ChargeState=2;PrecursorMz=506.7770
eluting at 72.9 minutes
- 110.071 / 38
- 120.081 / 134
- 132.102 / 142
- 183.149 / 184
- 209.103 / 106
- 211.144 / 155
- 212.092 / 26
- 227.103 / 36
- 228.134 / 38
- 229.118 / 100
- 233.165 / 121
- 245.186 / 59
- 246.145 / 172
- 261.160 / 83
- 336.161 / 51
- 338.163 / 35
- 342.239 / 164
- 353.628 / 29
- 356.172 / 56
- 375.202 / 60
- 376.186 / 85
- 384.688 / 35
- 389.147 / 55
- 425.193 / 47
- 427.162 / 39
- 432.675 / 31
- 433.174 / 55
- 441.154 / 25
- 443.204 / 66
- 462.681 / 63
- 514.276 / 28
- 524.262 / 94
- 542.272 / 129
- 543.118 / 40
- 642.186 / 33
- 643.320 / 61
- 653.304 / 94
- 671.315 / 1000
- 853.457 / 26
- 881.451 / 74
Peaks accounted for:
mz,ion
110.071,H immonium
120.081,F immonium
132.102,y1
183.149,internal PL-CO
209.103,b2
211.144,internal PL
227.103,internal EP
229.118,internal VE
245.186,y2
336.161,b6++
338.163,b3-H2O
342.239,y3
356.172,b3
384.688,b7++
425.193,b4-H2O
443.204,b4
514.276,a5
524.262,b5-H2O
542.272,b5
643.320,a6
653.304,b6-H2O
671.315,b6
853.457,a8
881.451,b8
Interpretation: HAFSVEPLL
Posterior probability: 99%
Theoretical neutral mass: 1011.5389 Da; Precursor mass error: +0.5 ppm; Matched intensity: 75%; Bond coverage: 7 of 8; Source protein: Procollagen galactosyltransferase 1 (COLGALT1, Q8NBJ5); Position in protein: 547-555; Protein's organism: Homo sapiens; Stretches of unproven order: H1-A2

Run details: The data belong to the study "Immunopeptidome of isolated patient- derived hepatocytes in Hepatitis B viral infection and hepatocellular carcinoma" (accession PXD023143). The sample was obtained from Homo sapiens. The sample: extract: HLA-I bound peptides (immunoprecipitation). The analysis was done without digesting the sample with a protease. Instrument and fragmentation method: Orbitrap Fusion Lumos, HCD.